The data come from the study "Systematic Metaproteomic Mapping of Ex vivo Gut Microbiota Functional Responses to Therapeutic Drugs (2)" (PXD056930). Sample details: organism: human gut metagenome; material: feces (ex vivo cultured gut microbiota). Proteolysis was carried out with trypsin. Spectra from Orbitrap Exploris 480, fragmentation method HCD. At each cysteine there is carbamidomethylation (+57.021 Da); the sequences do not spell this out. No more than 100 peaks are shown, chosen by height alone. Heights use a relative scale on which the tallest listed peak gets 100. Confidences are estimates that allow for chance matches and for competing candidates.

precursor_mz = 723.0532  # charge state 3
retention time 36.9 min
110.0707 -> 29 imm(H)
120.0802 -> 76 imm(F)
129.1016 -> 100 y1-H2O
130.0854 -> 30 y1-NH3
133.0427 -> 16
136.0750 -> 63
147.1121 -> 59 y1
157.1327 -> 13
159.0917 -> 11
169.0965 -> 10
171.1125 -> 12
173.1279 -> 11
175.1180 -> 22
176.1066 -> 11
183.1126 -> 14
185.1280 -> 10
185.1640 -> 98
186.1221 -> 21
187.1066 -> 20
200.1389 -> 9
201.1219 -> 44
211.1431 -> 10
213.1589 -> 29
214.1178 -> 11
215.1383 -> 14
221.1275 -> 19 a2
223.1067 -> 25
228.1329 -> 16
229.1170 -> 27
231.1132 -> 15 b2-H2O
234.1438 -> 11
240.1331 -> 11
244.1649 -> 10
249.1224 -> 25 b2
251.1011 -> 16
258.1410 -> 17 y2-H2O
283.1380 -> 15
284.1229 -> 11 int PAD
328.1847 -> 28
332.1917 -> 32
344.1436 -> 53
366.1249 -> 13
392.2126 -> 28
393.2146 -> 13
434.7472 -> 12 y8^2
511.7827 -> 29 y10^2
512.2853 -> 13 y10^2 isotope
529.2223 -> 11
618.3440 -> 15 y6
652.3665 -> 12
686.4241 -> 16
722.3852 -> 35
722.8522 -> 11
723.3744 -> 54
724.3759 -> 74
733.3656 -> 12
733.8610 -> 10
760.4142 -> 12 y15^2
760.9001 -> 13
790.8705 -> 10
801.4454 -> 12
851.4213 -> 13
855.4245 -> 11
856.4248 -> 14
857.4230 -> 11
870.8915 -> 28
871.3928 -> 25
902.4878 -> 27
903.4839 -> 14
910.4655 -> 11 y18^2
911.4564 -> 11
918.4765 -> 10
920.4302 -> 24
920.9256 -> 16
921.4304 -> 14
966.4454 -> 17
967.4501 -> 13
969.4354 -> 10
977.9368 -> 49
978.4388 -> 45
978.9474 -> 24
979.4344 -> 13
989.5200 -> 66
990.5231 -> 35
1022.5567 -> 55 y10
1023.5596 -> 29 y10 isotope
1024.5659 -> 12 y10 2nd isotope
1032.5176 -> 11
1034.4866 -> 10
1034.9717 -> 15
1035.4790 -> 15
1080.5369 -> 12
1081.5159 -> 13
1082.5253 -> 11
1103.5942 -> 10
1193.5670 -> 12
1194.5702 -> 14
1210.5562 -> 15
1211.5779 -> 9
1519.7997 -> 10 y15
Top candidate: FTVDGKPADTLPGHILSAAEK
Confidence: probable
Other possibilities: none
Modifications: none
Formula: C97H155N25O31
Monoisotopic mass: 2166.1321 Da
Mass error: +2.6 ppm
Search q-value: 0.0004
Neutral mass: 2166.138 Da
Order taken from the database: F1-T2, D4-K6, P7-L11, P12-G13, H14-I15, L16-E20